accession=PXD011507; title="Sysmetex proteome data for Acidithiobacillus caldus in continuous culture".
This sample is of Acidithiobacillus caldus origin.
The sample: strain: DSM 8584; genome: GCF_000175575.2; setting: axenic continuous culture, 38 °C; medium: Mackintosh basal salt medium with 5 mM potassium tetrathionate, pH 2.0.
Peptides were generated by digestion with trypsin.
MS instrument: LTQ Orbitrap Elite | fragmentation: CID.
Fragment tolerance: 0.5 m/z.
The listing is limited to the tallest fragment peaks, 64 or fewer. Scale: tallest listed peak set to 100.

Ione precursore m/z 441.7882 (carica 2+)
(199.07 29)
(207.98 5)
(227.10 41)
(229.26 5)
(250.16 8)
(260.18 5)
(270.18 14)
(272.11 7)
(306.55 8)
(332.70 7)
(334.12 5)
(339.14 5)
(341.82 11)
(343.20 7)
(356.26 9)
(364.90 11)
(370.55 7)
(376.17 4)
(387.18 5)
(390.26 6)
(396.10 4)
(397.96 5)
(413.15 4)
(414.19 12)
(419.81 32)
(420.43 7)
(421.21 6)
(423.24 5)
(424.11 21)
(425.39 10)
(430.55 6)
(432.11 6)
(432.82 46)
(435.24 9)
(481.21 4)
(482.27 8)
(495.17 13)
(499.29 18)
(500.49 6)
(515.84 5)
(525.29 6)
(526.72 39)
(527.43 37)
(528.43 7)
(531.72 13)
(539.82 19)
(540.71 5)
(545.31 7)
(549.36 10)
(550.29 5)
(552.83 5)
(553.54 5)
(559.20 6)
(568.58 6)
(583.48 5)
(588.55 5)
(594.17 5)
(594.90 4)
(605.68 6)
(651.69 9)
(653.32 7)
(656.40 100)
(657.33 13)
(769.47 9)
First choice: LLEPAVLK
P(correct): 98%
Modified residues: none | Elemental formula: C42H75N9O11 | Bonds covered: 4 of 7 | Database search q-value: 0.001 | Neutral mass: 881.562 Da
Peak assignments: {"y6": 656.40, "parent-H2O²⁺": 432.82, "b2": 227.10, "y5": 527.43, "a2": 199.07, "y6 13C": 657.33, "b3": 356.26, "b4-H2O": 435.24, "y7": 769.47, "y5 13C": 528.43, "y2": 260.18}